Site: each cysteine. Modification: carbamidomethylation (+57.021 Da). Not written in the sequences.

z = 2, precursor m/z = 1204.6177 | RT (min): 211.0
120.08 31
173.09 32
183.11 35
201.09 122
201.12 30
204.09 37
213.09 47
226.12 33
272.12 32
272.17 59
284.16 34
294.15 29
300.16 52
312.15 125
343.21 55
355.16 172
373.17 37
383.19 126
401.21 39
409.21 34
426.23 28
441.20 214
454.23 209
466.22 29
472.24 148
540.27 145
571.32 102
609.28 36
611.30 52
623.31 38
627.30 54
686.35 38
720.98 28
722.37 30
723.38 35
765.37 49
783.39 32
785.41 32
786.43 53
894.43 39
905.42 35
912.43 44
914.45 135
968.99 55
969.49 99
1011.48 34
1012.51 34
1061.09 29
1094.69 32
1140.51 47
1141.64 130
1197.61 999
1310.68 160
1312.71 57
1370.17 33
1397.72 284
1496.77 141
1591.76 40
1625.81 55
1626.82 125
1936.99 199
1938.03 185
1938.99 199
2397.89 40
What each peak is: 1197.61 = y(11)+ | 1397.72 = y(13)+ | 441.20 = PDVE internal | 454.23 = b(5)-H2O+ | 1936.99 = b(19)+ | 1310.68 = y(12)+ | 472.24 = b(5)+ | 540.27 = PDVEV internal | 1496.77 = y(14)+ | 914.45 = y(8)+ | 383.19 = b(4)-H2O+ | 312.15 = PDV internal | 201.09 = b(2)+ | 571.32 = y(5)+ | 969.49 = y(18)++ iso1 | 272.17 = y(2)+ | 968.99 = y(18)++ | 1625.81 = y(15)+ | 343.21 = y(3)+ | 627.30 = PDVEVS internal | 300.16 = b(3)+ | 765.37 = b(8)-H2O+ | 213.09 = PD internal | 912.43 = b(9)+ | 401.21 = b(4)+ | 894.43 = b(9)-H2O+ | 686.35 = y(6)+ | 183.11 = VT-H2O internal | 284.16 = PSV internal | 1011.48 = b(10)+ | 783.39 = b(8)+ | 173.09 = a(2)+ | 785.41 = y(7)+ | 201.12 = VT internal
Match: AEVTAPDVEVSLPSVEVDVEAPR
Conf.: 70%
Alternative assignments: AEVTAPDVEVSLPSVEVDVQ(deam)APR (20%)
The evidence is split between these peptides.

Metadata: Source organism: Homo sapiens. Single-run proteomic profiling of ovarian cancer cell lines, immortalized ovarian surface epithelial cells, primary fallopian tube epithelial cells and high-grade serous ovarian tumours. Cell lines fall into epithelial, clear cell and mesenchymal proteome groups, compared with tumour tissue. Sample details: material: cell line; strain: DOV13. Proteins were digested with trypsin. Fragmentation technique: HCD.